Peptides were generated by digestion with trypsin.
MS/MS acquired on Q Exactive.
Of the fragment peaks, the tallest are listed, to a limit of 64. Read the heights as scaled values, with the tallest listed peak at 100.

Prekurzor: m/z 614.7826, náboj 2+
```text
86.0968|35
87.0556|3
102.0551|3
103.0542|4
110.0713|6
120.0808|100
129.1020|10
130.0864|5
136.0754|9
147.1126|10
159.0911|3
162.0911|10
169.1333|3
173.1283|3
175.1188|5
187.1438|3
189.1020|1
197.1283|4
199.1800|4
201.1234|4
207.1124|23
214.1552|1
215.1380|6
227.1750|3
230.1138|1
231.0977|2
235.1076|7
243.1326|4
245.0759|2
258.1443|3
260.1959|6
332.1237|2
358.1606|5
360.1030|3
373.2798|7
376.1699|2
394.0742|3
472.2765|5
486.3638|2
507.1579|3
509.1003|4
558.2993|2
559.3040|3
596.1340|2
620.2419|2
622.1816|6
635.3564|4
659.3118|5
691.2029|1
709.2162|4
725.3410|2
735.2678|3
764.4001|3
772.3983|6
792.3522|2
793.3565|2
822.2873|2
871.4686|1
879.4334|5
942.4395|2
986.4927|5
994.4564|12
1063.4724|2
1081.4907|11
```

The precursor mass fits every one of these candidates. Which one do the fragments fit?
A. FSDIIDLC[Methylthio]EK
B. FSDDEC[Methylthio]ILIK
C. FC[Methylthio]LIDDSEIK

(B)

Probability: 0.99
Ions assigned:
Imm-F 120.0808
Imm-L/I 86.0968
a2 207.1124
y8 994.4564
y9 1081.4907
y1 147.1126
y1-H2O 129.1020
y3 373.2798
b2 235.1076
y2 260.1959
y1-NH3 130.0864
y7 879.4334
internal-IL-CO 199.1800
internal-DDEC[Methylthio] 509.1003
y5 635.3564
internal-DEC[Methylthio] 394.0742
internal-DEC[Methylthio]I 507.1579
y6 764.4001
internal-IL 227.1750
Imm-E 102.0551
internal-DDE 360.1030
internal-C[Methylthio]IL 376.1699
y9-H2O 1063.4724
internal-DE 245.0759
y4 486.3638
b3-H2O 332.1237